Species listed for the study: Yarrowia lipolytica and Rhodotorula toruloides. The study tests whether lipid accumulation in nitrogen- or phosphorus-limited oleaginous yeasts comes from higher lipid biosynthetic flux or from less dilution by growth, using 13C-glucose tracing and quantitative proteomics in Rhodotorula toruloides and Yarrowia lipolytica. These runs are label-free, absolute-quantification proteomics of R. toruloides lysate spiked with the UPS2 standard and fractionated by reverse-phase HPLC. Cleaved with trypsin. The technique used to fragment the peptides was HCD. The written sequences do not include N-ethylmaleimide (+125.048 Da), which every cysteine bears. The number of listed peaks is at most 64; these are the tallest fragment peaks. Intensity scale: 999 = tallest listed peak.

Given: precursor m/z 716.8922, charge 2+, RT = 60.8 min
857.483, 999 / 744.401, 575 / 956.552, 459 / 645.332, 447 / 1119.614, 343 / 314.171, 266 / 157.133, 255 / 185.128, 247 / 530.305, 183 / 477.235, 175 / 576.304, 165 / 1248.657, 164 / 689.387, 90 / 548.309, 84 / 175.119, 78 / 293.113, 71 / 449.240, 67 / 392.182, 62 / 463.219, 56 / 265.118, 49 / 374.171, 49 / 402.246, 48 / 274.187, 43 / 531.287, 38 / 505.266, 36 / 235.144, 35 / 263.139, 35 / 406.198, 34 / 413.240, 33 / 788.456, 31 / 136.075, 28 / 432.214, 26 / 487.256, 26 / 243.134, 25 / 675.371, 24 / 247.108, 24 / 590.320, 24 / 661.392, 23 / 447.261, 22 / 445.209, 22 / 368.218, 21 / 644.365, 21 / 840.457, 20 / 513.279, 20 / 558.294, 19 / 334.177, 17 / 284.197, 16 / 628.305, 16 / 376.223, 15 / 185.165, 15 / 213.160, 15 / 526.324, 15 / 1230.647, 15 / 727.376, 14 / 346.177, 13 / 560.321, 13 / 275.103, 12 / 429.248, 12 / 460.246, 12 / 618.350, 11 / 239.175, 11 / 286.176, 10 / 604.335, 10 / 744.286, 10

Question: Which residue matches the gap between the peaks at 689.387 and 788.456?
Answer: The difference is 99.069, which corresponds to valine (V), residue mass 99.068.

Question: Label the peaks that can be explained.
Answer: 857.48 = y7 | 744.40 = y6 | 956.55 = y8 | 645.33 = y5 | 1119.61 = y9 | 314.17 = b3 | 157.13 = a2 | 185.13 = b2 | 530.31 = y4 | 477.24 = b4 | 576.30 = b5 | 1248.66 = y10 | 689.39 = b6 | 548.31 = a5 | 175.12 = y1 | 293.11 = internal EY | 449.24 = a4 | 392.18 = internal EYV | 265.12 = internal EY-CO | 374.17 = internal EYV-H2O | 402.25 = y3 | 274.19 = y2 | 505.27 = internal LEYV | 235.14 = internal YV-CO | 263.14 = internal YV | 406.20 = internal LEY | 788.46 = b7 | 136.08 = imm Y | 243.13 = internal LE | 661.39 = a6 | 840.46 = y7-NH3 | 513.28 = y4-NH3 | 558.29 = b5-H2O | 628.31 = y5-NH3 | 376.22 = internal YVL | 185.17 = internal VL-CO | 213.16 = internal VL | 1230.65 = y10-H2O | 727.38 = y6-NH3 | 275.10 = internal EY-H2O | 429.25 = y7^2+ | 286.18 = a3

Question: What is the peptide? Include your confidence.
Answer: ALEYVLVDQQVR
ID confidence: 99%

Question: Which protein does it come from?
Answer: Pumilio homology domain family member 3 (Rt10032_c04g1850, A0A511KBS8, Rhodotorula toruloides), residues 685 to 696; the same sequence is also encoded elsewhere (other genes: 2).

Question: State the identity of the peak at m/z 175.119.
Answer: The ion at m/z 175.119 is y1, corresponding to the last residue (R), charge 1+.

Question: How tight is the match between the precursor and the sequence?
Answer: Compared with the calculated m/z (716.8934), the error amounts to -1.6 ppm.

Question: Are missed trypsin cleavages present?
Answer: None were missed.